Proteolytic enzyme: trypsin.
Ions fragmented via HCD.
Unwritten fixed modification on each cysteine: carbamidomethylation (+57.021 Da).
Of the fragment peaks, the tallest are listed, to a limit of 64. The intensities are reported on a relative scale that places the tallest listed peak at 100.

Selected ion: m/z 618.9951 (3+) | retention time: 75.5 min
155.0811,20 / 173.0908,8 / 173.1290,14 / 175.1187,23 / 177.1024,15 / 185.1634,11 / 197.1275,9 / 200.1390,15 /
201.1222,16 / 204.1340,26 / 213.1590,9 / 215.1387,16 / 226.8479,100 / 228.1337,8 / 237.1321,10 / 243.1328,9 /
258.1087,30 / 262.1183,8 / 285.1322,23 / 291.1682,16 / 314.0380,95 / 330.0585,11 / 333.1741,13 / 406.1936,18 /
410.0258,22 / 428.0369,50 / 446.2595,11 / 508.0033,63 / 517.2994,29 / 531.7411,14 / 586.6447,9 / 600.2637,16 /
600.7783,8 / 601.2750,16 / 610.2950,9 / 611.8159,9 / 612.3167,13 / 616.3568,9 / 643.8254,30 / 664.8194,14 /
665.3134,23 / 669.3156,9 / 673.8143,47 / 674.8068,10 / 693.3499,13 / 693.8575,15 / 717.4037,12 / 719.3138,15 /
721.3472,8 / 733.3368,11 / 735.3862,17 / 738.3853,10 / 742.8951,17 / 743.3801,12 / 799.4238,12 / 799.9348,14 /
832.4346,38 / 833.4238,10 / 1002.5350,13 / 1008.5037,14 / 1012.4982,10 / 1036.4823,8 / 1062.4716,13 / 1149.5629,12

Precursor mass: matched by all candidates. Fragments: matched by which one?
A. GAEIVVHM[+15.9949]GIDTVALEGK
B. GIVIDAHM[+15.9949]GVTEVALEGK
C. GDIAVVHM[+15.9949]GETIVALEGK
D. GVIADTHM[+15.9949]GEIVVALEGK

Answer: A, GAEIVVHM[+15.9949]GIDTVALEGK.

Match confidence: almost certain, 99%
Peak assignments: 204.1340 -> y2; 333.1741 -> y3; 446.2595 -> y4; 517.2994 -> y5; 616.3568 -> y6; 717.4037 -> y7; 832.4346 -> y8; 1002.5350 -> y10; 1149.5629 -> y11; 643.8254 -> y12²⁺; 693.3499 -> y13²⁺; 742.8951 -> y14²⁺; 799.4238 -> y15²⁺; 258.1087 -> b3; 611.8159 -> y12-CH4SO²⁺; 693.8575 -> y13²⁺+i